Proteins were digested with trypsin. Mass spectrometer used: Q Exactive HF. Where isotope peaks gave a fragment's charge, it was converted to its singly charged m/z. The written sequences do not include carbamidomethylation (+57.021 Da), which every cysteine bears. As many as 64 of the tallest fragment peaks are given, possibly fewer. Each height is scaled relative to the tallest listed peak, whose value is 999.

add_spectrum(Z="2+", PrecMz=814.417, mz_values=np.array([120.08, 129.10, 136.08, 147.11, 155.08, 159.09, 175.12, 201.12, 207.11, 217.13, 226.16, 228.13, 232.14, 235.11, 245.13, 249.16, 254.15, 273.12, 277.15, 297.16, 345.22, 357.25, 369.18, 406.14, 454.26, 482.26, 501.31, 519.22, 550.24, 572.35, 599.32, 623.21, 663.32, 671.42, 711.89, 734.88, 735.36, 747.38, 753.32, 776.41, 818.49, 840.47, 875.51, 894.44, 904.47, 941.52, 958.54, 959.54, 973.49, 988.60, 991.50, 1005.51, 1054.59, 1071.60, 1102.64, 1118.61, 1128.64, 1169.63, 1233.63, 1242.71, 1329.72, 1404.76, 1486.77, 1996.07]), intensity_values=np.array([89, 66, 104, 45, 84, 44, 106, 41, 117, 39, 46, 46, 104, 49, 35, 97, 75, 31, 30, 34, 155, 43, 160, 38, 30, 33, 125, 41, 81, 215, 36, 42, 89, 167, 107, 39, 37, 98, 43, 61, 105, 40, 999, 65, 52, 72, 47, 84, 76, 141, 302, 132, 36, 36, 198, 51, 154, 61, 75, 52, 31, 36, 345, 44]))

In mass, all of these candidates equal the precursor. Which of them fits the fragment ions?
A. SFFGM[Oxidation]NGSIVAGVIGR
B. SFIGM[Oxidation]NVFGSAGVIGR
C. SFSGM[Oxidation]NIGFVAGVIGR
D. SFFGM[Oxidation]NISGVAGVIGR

Answer: C

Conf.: 0.99
What each peak is: 120.08 = Imm-F; 175.12 = y1+; 207.11 = a2+; 228.13 = internal NI; 232.14 = y2+; 235.11 = b2+; 345.22 = y3+; 406.14 = internal SGM[Oxidation]N; 501.31 = y5+; 572.35 = y6+; 623.21 = b6-NH3+; 671.42 = y7+; 753.32 = b7+; 818.49 = y8+; 875.51 = y9+; 988.60 = y10+; 1102.64 = y11+